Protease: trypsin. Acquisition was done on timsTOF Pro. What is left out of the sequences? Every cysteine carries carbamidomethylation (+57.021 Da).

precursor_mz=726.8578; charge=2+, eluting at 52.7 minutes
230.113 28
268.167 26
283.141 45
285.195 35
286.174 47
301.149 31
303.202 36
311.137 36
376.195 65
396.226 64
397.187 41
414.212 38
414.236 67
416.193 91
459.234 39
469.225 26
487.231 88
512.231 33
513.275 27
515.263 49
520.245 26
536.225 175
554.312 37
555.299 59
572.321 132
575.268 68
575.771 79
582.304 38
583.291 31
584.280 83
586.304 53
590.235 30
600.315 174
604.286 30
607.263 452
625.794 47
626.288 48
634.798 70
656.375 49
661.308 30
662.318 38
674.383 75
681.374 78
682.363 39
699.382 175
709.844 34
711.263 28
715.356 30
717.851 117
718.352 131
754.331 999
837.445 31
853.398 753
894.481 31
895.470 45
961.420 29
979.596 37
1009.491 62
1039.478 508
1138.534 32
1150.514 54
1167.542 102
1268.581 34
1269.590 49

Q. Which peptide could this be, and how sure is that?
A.
* IATQWVFACSNR (99%)

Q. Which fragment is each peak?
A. y3 376.195 | y4 536.225 | y5 607.263 | y6 754.331 | y7 853.398 | y8 1039.478 | y8++ 520.245 | y9 1167.542 | y9++ 584.280 | y10 1268.581 | y10++ 634.798 | b3 286.174 | b4 414.236 | b5 600.315 | b6 699.382 | y5-NH3 590.235 | y9-NH3 1150.514 | y9-H2O++ 575.268 | y10-H2O++ 625.794 | y10-NH3++ 626.288 | y11-H2O++ 661.308 | b3-H2O 268.167 | b4-H2O 396.226 | b5-H2O 582.304 | b5-NH3 583.291 | b6-H2O 681.374 | b6-NH3 682.363 | a5 572.321 | precursor-H2O++ 717.851 | precursor-NH3++ 718.352 | int(TQ) 230.113 | int(ATQ-H2O) 283.141 | int(ATQ) 301.149 | int(QWV) 414.212 | int(TQW) 416.193 | int(ATQW) 487.231 | int(TQWV) 515.263 | y9-H2O++ 13C 575.771 | y10 13C 1269.590
Looks chimeric with: ELAEDGYSGLEIR/2 at m/z 726.36, with y6 674.383 | y7 837.445 | y9 1009.491 | y10 1138.534